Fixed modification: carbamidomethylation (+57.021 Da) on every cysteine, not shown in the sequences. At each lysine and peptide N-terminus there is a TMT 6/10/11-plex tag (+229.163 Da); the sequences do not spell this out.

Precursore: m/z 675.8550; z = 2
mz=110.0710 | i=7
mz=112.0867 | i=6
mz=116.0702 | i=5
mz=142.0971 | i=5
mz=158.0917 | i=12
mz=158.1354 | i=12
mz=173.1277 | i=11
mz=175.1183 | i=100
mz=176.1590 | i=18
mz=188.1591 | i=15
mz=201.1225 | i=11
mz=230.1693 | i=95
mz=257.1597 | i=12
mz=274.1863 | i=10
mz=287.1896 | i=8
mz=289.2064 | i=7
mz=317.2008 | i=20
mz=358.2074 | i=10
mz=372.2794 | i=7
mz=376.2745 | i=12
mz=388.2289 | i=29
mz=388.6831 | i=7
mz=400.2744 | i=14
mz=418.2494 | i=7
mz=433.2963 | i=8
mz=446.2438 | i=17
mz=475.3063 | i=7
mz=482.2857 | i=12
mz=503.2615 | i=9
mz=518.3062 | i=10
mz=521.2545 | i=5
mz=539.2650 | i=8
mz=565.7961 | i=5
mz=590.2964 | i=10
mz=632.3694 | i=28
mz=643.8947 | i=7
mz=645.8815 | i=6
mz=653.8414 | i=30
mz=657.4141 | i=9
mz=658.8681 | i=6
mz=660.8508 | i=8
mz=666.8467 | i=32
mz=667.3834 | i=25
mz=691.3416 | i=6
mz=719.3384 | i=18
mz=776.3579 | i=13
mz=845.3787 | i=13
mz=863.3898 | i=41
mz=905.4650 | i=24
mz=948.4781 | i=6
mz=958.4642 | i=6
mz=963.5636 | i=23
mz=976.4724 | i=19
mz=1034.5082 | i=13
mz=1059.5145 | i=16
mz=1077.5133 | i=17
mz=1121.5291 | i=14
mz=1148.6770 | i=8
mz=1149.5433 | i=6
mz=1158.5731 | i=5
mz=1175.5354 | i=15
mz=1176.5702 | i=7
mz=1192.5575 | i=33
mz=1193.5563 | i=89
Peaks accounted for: 175.1183 (y1), 274.1863 (y2), 632.3694 (y6), 905.4650 (y9), 1034.5082 (y10), 317.2008 (b1), 446.2438 (b2), 503.2615 (b3), 590.2964 (b4), 719.3384 (b5), 776.3579 (b6), 863.3898 (b7), 976.4724 (b8), 1077.5133 (b9), 158.0917 (y1-17), 257.1597 (y2-17), 358.2074 (y3-17), 845.3787 (b7-18), 958.4642 (b8-18), 1059.5145 (b9-18), 1158.5731 (b10-18), 289.2064 (a1), 418.2494 (a2), 691.3416 (a5), 948.4781 (a8), 666.8467 (precursor-18^2+), 173.1277 (SL-28 internal), 201.1225 (SL internal), 112.0867 (immonium R-17), 230.1693 (intact tag)
Call: SEGSEGSLTVR (99%)
Elemental formula: C52[13C]4H96N15[15N]O22 | Precursor mass error: -2.6 ppm | Explained intensity: 55% | Backbone bonds with an ion: 10 of 10 | Precursor neutral mass: 1349.695 Da | Residues whose order the peaks leave open: none

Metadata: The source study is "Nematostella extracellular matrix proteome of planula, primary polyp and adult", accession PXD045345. Material from Nematostella vectensis was analysed. Conditions of this sample: material: decellularized mesoglea (extracellular matrix). The protein sample was treated with trypsin for digestion. Analysis was carried out on Q Exactive.